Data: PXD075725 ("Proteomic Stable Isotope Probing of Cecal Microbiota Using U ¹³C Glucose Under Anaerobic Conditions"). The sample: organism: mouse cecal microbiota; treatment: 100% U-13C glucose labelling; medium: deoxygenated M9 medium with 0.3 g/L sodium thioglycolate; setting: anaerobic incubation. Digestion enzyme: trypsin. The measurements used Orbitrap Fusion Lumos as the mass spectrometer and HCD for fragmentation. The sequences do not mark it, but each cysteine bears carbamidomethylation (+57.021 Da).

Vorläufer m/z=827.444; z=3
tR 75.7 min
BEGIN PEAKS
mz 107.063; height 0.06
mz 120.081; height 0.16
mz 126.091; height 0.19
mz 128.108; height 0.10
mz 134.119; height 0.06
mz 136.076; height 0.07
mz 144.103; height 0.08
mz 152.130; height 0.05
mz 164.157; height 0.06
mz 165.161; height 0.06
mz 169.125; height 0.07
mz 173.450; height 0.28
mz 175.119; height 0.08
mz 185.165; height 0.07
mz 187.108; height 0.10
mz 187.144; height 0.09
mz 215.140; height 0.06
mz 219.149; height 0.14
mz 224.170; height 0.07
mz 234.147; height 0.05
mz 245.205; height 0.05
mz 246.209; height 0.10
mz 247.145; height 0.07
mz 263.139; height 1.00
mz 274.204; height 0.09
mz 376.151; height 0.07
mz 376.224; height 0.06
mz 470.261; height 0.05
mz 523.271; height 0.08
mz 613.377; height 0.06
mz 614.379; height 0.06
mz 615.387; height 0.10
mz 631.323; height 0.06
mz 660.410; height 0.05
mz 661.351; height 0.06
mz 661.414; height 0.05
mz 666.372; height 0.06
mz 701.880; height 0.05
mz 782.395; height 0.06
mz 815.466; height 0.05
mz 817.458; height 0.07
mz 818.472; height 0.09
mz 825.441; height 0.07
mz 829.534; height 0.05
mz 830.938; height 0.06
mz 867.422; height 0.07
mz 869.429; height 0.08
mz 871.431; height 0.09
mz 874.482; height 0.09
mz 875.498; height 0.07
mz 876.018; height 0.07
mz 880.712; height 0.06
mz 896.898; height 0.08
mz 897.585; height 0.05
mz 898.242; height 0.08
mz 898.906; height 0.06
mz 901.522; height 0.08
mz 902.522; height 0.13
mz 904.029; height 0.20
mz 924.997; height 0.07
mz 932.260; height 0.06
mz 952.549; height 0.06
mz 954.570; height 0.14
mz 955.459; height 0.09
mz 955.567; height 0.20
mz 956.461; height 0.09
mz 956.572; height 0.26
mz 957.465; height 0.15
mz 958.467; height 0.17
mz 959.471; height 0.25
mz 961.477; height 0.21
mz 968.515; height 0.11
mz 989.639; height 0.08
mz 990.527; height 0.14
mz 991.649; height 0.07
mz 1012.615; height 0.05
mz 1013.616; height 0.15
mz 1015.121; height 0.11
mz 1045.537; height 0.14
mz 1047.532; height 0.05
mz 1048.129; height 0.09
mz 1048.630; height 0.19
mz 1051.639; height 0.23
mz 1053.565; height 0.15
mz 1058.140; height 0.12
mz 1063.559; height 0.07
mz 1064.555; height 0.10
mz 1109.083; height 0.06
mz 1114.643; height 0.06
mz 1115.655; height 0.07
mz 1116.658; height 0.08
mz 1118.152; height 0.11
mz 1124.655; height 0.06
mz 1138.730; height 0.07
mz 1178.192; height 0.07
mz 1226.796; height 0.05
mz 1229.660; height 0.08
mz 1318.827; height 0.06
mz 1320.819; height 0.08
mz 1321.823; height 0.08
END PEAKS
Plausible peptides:
1. VFQGLSGLTNNLFVPDKLEFNK (uncertain)
Neutral mass: 2479.310 Da
Assigned peaks: 120.081 -> imm F, 219.149 -> a2+, 247.145 -> b2+, 666.372 -> y11-H2O++, 830.938 -> y14-H2O++, 924.997 -> y16++, 968.515 -> y17++, 990.527 -> y8+, 1053.565 -> y19++, 1109.083 -> y20-NH3++